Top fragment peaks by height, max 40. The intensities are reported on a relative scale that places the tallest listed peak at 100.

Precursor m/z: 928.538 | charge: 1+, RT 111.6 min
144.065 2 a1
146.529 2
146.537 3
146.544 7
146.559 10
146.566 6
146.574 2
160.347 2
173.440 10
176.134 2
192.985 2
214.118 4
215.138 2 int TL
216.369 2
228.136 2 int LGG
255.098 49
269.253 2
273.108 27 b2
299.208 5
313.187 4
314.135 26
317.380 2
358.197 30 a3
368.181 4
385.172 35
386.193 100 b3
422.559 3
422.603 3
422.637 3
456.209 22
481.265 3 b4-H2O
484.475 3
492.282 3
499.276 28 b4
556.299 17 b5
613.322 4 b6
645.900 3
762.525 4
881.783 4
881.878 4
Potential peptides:
1. [Acetyl]-ETLLGGLLA (very high, 99%)
Bonds covered: 5 of 8; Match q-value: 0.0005; Protein's organism: Homo sapiens

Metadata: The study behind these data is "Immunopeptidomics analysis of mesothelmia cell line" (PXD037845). Organism of origin: Homo sapiens. The samples were not digested with a protease. Data acquired on Orbitrap Fusion.